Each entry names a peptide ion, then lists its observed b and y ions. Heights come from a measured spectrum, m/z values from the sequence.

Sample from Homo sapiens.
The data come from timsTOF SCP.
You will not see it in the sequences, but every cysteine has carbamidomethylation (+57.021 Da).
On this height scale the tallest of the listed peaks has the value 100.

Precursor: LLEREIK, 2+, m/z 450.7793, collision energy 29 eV
260.197:50 (y2)
356.218:33 (b3)
389.239:55 (y3)
512.319:33 (b4)
545.341:39 (y4)
641.362:100 (b5)
674.383:42 (y5)
754.446:61 (b6)
787.467:31 (y6)

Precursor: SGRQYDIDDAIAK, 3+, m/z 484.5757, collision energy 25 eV
218.150:45 (y2)
301.162:30 (b3)
331.234:60 (y3)
354.159:80 (b6(2+))
402.271:86 (y4)
410.701:56 (b7(2+))
429.220:50 (b4)
468.215:89 (b8(2+))
517.298:53 (y5)
525.728:55 (b9(2+))
561.247:23 (b10(2+))
592.284:28 (b5)
632.325:100 (y6)
682.844:37 (y12(2+))
707.311:94 (b6)
745.409:74 (y7)
820.395:33 (b7)
860.436:34 (y8)
935.422:33 (b8)
1121.486:56 (b10)

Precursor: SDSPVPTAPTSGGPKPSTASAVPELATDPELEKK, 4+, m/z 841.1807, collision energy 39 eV
372.219:96 (y6(2+))
387.151:74 (b4)
486.219:81 (b5)
572.316:84 (y10(2+))
685.364:100 (y12(2+))
743.430:43 (y6)
959.504:65 (y8)
1030.542:69 (y9)
1369.721:39 (y12)

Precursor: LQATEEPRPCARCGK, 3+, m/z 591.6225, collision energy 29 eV
520.266:68 (y4)
551.274:68 (y9(2+))
591.782:100 (b10(2+))
730.840:77 (y12(2+))
751.334:50 (y6)
766.359:53 (y13(2+))
830.388:80 (y14(2+))
1004.488:24 (y8)
1022.527:41 (b9)

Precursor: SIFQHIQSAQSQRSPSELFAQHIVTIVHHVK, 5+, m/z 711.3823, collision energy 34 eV
348.192:81 (b3)
383.240:63 (y3)
520.299:100 (y4)
523.329:63 (y9(2+))
591.859:75 (y10(2+))
613.309:49 (b5)
619.367:53 (y5)
691.407:74 (y12(2+))
726.393:83 (b6)
732.452:50 (y6)
764.941:75 (y13(2+))
799.905:70 (b14(2+))
821.483:66 (y14(2+))
833.499:49 (y7)
886.004:89 (y15(2+))
891.948:50 (b16(2+))
932.568:63 (y8)
941.484:81 (b8)
956.469:42 (b17(2+))
1013.011:72 (b18(2+))
1045.652:45 (y9)
1086.545:42 (b19(2+))
1186.093:54 (b21(2+))

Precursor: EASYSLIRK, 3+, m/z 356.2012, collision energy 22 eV
390.242:96 (y6(2+))
416.298:79 (y3)
433.758:100 (y7(2+))
529.382:80 (y4)
616.414:80 (y5)
779.477:46 (y6)

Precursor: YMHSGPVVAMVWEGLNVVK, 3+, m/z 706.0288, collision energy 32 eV
436.210:100 (b8(2+))
459.293:52 (y4)
471.729:54 (b9(2+))
472.764:53 (y8(2+))
522.298:43 (y9(2+))
537.249:52 (b10(2+))
572.377:42 (y5)
576.224:47 (b5)
629.398:37 (y6)
679.823:40 (b12(2+))
744.344:34 (b13(2+))
758.441:33 (y7)
772.345:60 (b7)
871.413:35 (b8)
942.450:90 (b9)
944.520:30 (y8)
1073.491:43 (b10)
1172.559:27 (b11)
1174.629:47 (y10)
1245.666:11 (y11)
1487.681:5 (b13)

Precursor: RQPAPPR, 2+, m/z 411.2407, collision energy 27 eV
285.167:28 (b2)
369.224:60 (y3)
382.220:12 (b3)
440.262:40 (y4)
453.257:84 (b4)
537.314:100 (y5)
550.310:17 (b5)
647.362:31 (b6)
665.373:48 (y6)

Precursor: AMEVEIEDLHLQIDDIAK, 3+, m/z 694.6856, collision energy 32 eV
332.127:62 (b3)
431.196:56 (b4)
446.261:88 (y4)
673.323:29 (b6)
674.372:19 (y6)
705.367:70 (y12(2+))
761.909:100 (y13(2+))
802.430:73 (y7)
826.430:91 (y14(2+))
875.965:63 (y15(2+))
940.486:57 (y16(2+))
1052.573:41 (y9)

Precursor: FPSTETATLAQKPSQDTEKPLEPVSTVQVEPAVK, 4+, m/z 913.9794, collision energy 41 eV
435.258:100 (y8(2+))
543.314:52 (y5)
627.359:92 (y12(2+))
638.333:95 (b12(2+))
642.382:63 (y6)
663.298:38 (b6)
734.336:39 (b7)
770.441:43 (y7)
794.404:53 (b15(2+))
948.467:34 (b9)
1031.010:95 (b19(2+))
1057.589:22 (y10)
1097.584:65 (y20(2+))
1147.563:16 (b11)
1253.710:42 (y12)
1546.330:6 (y29(2+))

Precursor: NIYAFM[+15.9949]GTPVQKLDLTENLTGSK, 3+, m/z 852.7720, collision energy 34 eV
228.134:78 (b2)
391.198:56 (b3)
392.214:39 (y4)
462.235:59 (b4)
505.298:41 (y5)
539.275:65 (y10(2+))
609.303:39 (b5)
619.341:42 (y6)
659.864:100 (y12(2+))
723.894:77 (y13(2+))
748.384:40 (y7)
756.339:32 (b6)
821.954:60 (y15(2+))
849.431:34 (y8)
854.442:82 (b15(2+))
900.989:79 (y17(2+))
914.408:29 (b8)
962.515:34 (y9)
974.506:98 (y18(2+))
1048.041:47 (y19(2+))
1077.542:50 (y10)
1083.559:85 (y20(2+))
1165.091:58 (y21(2+))
1190.626:25 (y11)
1366.682:6 (b12)

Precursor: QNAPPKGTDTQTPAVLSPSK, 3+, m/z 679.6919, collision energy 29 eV
243.109:66 (b2)
314.146:39 (b3)
331.198:20 (y3)
399.740:67 (y8(2+))
411.199:32 (b4)
418.230:67 (y4)
450.263:43 (y9(2+))
505.749:52 (b10(2+))
508.251:48 (b5)
531.314:39 (y5)
569.778:65 (b11(2+))
620.302:100 (b12(2+))
630.382:36 (y6)
701.419:29 (y7)
704.347:33 (b14(2+))
794.416:40 (b8)
798.472:94 (y8)
810.423:37 (b16(2+))
813.938:10 (y16(2+))
897.983:45 (y18(2+))
899.520:29 (y9)
955.005:20 (y19(2+))
1027.578:33 (y10)